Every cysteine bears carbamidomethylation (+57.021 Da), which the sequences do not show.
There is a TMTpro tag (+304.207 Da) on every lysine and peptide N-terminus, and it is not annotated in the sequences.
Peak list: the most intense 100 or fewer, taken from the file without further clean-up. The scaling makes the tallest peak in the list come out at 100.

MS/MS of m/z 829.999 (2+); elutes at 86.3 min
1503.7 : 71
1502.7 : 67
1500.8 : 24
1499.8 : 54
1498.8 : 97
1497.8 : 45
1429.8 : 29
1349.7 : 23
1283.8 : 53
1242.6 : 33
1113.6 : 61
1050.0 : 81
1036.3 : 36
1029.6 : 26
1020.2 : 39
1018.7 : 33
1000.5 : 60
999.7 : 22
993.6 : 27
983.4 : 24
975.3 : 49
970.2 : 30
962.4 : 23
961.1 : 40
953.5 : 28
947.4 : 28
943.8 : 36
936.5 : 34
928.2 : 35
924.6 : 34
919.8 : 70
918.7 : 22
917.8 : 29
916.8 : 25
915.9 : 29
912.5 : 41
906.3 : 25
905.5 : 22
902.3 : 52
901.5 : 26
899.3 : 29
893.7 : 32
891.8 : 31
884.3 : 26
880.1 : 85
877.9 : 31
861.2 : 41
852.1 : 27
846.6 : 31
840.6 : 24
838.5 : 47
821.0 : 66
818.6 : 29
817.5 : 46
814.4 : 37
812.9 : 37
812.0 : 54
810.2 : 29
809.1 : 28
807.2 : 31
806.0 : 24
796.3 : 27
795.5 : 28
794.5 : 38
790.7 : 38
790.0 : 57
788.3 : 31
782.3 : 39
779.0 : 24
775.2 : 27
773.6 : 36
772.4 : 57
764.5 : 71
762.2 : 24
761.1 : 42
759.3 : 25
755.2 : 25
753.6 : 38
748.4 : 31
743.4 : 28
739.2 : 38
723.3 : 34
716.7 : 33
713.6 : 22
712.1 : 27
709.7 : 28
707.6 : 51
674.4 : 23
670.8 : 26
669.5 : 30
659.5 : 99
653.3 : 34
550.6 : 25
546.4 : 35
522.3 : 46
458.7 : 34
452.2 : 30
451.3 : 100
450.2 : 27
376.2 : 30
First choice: AGLLWALAAALER
P(correct): 90%
Theoretical neutral mass: 1657.9840 Da; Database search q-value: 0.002; Protein: Aldehyde dehydrogenase family 16 member A1 (Aldh16a1, Q571I9); Location: 589-601; Organism: Mus musculus
Peak labels: 743.4 y7; 814.4 y8; 1000.5 y9; 1113.6 y10; 1283.8 y12; 376.2 b1; 546.4 b3; 659.5 b4; 1029.6 b7; 983.4 y9-NH3; 821.0 precursor-H2O++

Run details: The sample is from Mus musculus. The sample: material: liver; mixed channels: liver from 8 mouse strains (129S1/SvImJ, A/J, C57BL/6J, CAST/EiJ, NOD/ShiLtJ, NZO/HlLtJ, PWK/PhJ, WSB/EiJ). Protein digestion was performed with trypsin. Fragment spectra were generated by CID and measured on Orbitrap Eclipse. Fragment m/z values are accurate only to about 0.5.